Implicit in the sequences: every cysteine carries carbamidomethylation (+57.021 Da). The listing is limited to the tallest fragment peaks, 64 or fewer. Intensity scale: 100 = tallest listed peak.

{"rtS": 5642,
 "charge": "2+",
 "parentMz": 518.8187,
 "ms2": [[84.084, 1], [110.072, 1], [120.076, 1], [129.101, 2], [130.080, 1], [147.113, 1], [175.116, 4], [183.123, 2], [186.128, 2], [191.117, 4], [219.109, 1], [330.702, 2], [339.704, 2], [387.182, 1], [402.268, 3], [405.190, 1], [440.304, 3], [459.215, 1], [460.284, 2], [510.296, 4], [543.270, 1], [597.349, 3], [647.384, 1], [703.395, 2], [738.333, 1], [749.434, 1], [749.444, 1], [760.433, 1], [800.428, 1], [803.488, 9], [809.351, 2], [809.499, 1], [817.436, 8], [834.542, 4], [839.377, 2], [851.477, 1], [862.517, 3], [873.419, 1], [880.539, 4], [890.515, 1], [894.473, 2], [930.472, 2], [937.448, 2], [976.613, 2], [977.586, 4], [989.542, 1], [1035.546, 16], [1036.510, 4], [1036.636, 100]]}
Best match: RAVLHTALR
Estimated confidence: 0.90
Runners-up: -
Theoretical neutral mass: 1035.6301 Da; Backbone bonds with an ion: 7 of 8; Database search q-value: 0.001; Protein match: Glucose-6-phosphate isomerase (pgi, O25781); Protein's organism: Helicobacter pylori; Measured neutral mass: 1035.623 Da; Order not shown by the fragments: V3-L4
Peak annotations: prec = 1036.636, y8 = 880.539, y1 = 175.116, b8 = 862.517, b4 = 440.304, y5 = 597.349, y4 = 460.284, b6-H2O^2 = 330.702, b6^2 = 339.704, y7 = 809.499, immonium H = 110.072, b7 = 749.444

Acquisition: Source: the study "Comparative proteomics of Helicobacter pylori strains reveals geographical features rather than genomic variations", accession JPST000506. Sample details: organism: Helicobacter pylori. The protease used was trypsin.